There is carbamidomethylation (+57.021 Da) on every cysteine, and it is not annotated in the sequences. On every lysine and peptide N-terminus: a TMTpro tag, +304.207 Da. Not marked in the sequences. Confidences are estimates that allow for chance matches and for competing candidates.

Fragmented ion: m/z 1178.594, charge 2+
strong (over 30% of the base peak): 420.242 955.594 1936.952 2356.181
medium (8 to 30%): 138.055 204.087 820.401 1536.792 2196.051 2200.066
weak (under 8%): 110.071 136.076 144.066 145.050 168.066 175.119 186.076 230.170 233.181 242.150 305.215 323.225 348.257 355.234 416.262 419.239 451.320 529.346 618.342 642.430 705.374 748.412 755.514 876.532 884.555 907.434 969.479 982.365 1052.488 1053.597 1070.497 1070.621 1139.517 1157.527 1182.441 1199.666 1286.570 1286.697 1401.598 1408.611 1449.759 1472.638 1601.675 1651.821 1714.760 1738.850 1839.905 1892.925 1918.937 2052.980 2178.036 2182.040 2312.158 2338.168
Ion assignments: 136.08 is imm Y, 175.12 is y1, 242.15 is int. LQ, 305.22 is tag ion, 355.23 is int. LLQ, 416.26 is y3, 420.24 is b1, 529.35 is y4, 618.34 is b3, 642.43 is y5, 705.37 is b4, 755.51 is y6, 820.40 is b5, 884.56 is y7, 907.43 is b6, 955.59 is y8, 1052.49 is b7-H2O, 1053.60 is y9-NH3, 1070.50 is b7, 1070.62 is y9, 1139.52 is b8-H2O, 1157.53 is b8, 1199.67 is y10, 1286.57 is b9, 1286.70 is y11, 1401.60 is b10, 1449.76 is y12, 1472.64 is b11, 1536.79 is y13, 1601.68 is b12, 1651.82 is y14, 1714.76 is b13, 1738.85 is y15, 1839.91 is y16, 1918.94 is y17-H2O, 1936.95 is y17, 2356.18 is parent
Shortlist:
1) DPTSDSYSEDAELLLQIR, 0.99
Elemental formula: C95[13C]7H163N23[15N]2O38
Calculated monoisotopic mass: 2355.1766 Da
Share of listed intensity explained: 77%
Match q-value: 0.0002
Protein: SUMO-activating enzyme subunit 1 (Sae1, Q6AXQ0)
Position in protein: 259-276
Measured neutral mass: 2355.173 Da

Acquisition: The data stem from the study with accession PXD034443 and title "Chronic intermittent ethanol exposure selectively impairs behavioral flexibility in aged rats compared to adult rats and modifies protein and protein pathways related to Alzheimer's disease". Organism: Rattus norvegicus. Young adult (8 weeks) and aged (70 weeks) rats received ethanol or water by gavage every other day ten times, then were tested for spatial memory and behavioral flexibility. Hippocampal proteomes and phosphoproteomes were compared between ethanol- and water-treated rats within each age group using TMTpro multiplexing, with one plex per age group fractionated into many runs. The peptides result from digestion with trypsin. The instrument in this experiment was Q Exactive HF.